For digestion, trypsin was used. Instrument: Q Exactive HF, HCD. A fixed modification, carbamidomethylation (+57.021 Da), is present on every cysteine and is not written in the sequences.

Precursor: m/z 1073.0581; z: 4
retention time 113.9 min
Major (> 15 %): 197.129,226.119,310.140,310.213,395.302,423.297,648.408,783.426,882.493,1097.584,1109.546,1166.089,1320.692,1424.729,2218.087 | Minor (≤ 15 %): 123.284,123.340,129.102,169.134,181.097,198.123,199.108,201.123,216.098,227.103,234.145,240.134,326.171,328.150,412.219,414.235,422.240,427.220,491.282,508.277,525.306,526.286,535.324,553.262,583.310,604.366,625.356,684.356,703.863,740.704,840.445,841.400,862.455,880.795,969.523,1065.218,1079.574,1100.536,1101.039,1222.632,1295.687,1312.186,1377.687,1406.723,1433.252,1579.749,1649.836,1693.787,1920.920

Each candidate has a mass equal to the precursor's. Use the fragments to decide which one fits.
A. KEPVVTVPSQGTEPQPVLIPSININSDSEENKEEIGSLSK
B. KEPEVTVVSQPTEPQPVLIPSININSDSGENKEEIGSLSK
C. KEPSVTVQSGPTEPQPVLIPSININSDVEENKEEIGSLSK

Option B.

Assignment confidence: secure, 99%
Ions assigned:
129.10	y1-H2O+
169.13	PV-CO internal
181.10	PT-H2O internal
197.13	PV internal
198.12	QP-CO internal
199.11	PT internal
201.12	VT internal
216.10	SQ internal
226.12	QP internal
227.10	EP internal
234.15	y2+
240.13	b2-H2O+
310.14	PTE-H2O internal
310.21	PVL internal
326.17	PEV internal
328.15	PTE internal
412.22	VSQP internal
414.24	VVSQ internal
422.24	PQPV internal
423.30	PVLI internal
427.22	PEVT internal
491.28	y5+
525.31	PSINI internal
526.29	PEVTV internal
535.32	PQPVL internal
553.26	PTEPQ internal
583.31	b5+
604.37	y6+
625.36	PEVTVV internal
648.41	PQPVLI internal
684.36	b6+
703.86	b13-H2O++
783.43	b7+
862.46	y8+
880.80	y25+++
882.49	b8+
969.52	b9+
1079.57	b10-H2O+
1097.58	b10+
1100.54	y21-H2O++
1101.04	y21-NH3++
1109.55	y21++
1166.09	y22++
1222.63	y23++
1295.69	b12+
1312.19	y25-NH3++
1320.69	y25++
1377.69	y13+
1406.72	b13-H2O+
1424.73	b13+
1433.25	y27++
1579.75	y15+
1649.84	b15+
1693.79	y16+
1920.92	y18+
2218.09	y21+